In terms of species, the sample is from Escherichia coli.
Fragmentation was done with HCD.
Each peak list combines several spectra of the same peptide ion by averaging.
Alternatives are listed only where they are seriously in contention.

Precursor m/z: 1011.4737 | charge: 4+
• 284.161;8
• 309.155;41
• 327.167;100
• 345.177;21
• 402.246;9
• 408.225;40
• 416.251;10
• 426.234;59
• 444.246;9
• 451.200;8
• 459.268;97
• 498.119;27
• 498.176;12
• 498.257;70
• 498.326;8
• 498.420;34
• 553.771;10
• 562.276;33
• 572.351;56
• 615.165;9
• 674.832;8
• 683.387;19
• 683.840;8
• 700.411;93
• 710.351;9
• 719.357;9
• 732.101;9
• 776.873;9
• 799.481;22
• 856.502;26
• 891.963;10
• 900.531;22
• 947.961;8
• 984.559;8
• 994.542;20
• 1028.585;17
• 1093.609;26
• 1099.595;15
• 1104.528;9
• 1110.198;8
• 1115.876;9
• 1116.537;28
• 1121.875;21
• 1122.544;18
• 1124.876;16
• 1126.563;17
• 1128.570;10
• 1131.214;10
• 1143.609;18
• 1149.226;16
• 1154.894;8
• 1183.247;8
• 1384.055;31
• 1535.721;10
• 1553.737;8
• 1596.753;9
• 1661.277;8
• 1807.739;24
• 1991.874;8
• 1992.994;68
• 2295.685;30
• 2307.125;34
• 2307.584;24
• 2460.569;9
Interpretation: T[+79.9663]PTTVNGGTVH[+79.9663]FKGEVVNAAC[+57.0215]AVDAGSVDQTVQLGQVR 45% / TPTT[+79.9663]VNGGTVH[+79.9663]FKGEVVNAAC[+57.0215]AVDAGSVDQTVQLGQVR 5% / TPT[+79.9663]TVNGGTVH[+79.9663]FKGEVVNAAC[+57.0215]AVDAGSVDQTVQLGQVR 5%
The site of the modification is ambiguous.
Peak annotations (first sequence):
402.246: y3+
459.268: y4+
572.351: y5+
683.387: y6-NH3+
700.411: y6+
710.351: b8-H3PO4+
799.481: y7+
900.531: y8+
1028.585: y9+
1143.609: y10+